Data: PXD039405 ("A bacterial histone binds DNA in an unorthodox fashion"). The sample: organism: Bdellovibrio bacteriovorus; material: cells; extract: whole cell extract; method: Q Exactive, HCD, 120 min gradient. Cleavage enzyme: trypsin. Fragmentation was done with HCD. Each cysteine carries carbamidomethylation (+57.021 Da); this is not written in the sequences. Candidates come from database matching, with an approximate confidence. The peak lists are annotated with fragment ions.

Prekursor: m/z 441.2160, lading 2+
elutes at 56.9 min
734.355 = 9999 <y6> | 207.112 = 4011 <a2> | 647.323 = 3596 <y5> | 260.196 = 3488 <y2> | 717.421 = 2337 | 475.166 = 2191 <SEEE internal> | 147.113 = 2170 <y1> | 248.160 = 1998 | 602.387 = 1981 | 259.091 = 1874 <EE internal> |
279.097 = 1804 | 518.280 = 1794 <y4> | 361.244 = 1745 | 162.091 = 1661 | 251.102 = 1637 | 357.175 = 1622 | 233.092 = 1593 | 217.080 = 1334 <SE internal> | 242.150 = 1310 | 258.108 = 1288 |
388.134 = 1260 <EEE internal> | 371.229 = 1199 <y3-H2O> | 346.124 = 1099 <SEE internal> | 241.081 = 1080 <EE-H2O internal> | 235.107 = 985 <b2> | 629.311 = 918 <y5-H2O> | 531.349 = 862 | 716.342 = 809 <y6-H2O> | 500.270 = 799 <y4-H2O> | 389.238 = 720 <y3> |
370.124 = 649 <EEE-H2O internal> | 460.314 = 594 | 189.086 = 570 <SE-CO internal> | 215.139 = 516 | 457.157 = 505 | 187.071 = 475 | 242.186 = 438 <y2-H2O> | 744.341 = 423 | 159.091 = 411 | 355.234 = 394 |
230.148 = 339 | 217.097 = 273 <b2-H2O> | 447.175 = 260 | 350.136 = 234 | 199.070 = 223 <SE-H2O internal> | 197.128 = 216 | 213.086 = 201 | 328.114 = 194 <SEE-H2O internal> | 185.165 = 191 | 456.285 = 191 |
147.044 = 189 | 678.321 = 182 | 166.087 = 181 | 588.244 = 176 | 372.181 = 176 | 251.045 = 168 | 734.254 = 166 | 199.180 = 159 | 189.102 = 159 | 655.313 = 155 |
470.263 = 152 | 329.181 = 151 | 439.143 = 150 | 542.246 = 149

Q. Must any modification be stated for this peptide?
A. The answer is no.

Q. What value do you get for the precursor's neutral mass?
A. A neutral mass of 880.417 Da follows from (m/z − 1.00728) × 2.

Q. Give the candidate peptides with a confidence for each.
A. FSEEELK (prob. 0.99)
Likely interfering peptide: YDAAVITK, charge 2, m/z 440.74; its peaks: y2 248.160, b2 279.097, b3 350.136, y3 361.244, y4 460.314, y5 531.349, y6 602.387